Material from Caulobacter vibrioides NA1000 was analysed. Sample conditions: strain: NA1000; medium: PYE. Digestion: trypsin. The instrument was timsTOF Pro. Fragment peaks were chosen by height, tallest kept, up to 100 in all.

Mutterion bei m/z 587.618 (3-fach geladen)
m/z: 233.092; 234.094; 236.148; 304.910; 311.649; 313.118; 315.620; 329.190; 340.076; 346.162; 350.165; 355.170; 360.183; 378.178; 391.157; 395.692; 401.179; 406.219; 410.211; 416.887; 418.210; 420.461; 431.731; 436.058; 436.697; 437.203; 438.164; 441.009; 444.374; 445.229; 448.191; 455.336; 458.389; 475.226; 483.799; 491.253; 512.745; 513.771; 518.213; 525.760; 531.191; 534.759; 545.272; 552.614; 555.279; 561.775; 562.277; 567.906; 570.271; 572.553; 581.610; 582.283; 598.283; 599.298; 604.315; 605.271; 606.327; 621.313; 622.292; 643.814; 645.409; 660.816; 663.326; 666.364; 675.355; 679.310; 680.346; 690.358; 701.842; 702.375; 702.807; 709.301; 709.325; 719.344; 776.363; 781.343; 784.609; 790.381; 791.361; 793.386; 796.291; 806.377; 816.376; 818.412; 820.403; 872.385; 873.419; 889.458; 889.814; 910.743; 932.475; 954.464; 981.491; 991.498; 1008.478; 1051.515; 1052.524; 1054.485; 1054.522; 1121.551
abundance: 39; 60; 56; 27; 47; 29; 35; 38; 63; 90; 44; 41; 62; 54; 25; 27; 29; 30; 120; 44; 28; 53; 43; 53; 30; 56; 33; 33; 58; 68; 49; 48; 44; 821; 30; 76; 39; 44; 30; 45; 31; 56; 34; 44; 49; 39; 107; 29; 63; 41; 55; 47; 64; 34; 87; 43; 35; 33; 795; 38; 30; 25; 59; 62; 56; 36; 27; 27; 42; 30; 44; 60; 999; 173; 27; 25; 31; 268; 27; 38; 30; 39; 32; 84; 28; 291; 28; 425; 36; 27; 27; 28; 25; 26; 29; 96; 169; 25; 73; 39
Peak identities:
y4 418.210
y5 +G 475.226
y6 +F 622.292
y6++ 311.649
y7 +S 709.325
y7++ 355.170
y8 +Y 872.385
y8++ 436.697
b7 562.277
b8 +I 675.355
b9 +D 790.381
b9++ 395.692
b10 +V 889.458
b10++ 445.229
b11 +Y 1052.524
b12++ +S 570.271
b13++ +F 643.814
y4-NH3 401.179
y6-NH3 605.271
y7-H2O++ 346.162
b12-H2O 1121.551
b14-H2O++ 663.326
prec-H2O+++ 581.610
ID: APGAHGAIDVYSFGADGR
Match probability: 90%
Formula: C77H113N23O25; Matched intensity: 57%; Bonds covered: 8 of 17; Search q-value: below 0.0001; From protein: Type II secretion system core protein G (CCNA_00175, A0A0H3C653); Protein positions: 119-136; Measured neutral mass: 1759.832 Da